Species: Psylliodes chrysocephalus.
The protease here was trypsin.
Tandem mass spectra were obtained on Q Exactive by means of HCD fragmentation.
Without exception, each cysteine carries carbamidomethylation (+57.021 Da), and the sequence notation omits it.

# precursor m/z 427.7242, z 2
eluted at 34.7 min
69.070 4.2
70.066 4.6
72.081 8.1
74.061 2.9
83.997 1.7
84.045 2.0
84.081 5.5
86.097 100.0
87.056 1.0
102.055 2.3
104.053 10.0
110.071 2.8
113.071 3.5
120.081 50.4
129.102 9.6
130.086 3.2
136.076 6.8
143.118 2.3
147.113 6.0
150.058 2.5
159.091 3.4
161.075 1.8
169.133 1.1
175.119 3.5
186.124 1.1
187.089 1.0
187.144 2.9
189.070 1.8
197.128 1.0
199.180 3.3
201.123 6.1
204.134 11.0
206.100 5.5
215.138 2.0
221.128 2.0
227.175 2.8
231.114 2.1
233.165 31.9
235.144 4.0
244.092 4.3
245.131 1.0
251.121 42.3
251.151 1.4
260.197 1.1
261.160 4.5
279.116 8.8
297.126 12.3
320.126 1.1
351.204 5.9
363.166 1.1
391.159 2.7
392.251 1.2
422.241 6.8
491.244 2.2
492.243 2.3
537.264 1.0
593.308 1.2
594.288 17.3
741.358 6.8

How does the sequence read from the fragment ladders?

For the precursor at m/z 427.7242 in charge state 2+, the neutral mass is 853.434 Da.

y series read C-terminus first; origin at water plus a proton (19.018):
y1 147.113: +128.095 = K
y2 204.134: +57.021 = G
y3 351.204: +147.070 = F
y4 422.241: +71.037 = A
y5 537.264: +115.023 = D
y6 594.288: +57.024 = G
y7 741.358: +147.070 = F
From the final y ion to the full peptide (MH+): 113.08 = L/I

The spectrum matches IFGDAFGK, whose calculated mass is 853.433 Da. Note that the steps do not separate L from I.

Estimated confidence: 0.99
Explained peaks:
84.081 immonium K-NH3
86.097 immonium L/I
120.081 immonium F
129.102 y1-H2O
130.086 y1-NH3
147.113 y1
186.124 y2-H2O
204.134 y2
233.165 a2
244.092 int. GDA
261.160 b2
320.126 int. FGD
351.204 y3
391.159 int. FGDA
422.241 y4
537.264 y5
594.288 y6
741.358 y7